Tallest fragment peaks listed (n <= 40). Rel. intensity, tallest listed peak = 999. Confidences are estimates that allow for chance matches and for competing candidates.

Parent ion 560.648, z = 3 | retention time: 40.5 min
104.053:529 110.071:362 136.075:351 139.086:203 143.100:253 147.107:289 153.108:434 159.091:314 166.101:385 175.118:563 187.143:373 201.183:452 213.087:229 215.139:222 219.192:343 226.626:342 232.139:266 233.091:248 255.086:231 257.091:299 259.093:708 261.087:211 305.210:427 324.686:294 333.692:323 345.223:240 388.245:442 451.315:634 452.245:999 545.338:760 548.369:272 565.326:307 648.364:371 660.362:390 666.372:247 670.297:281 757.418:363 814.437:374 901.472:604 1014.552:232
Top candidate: [iTRAQ8plex]-M[Oxidation]LTLSGPDSIIGR
Assignment confidence: confident
Alternative assignments: none
PTMs: an iTRAQ 8-plex tag on the N-terminus and oxidation on M1; Theoretical neutral mass: 1678.9231 Da; Explained intensity: 49%; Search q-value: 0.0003; From protein: Superoxide dismutase [Cu-Zn] (sod1, D5LGN8); Protein positions: 104-116; Precursor neutral mass: 1678.922 Da; Residues whose order the peaks leave open: S9-I10
Annotated peaks: 104.053 is M immonium | 175.118 is y(1) | 187.143 is internal-LT-CO | 213.087 is internal-PD | 215.139 is internal-LT | 232.139 is y(2) | 305.210 is cleaved tag | 345.223 is y(3) | 452.245 is b(1) | 545.338 is y(5) | 565.326 is b(2) | 648.364 is b(3)-H2O | 660.362 is y(6) | 666.372 is b(3) | 757.418 is y(7) | 814.437 is y(8) | 901.472 is y(9) | 1014.552 is y(10)

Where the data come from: Digestion enzyme: trypsin. The mass spectrometer used for acquisition was Q Exactive.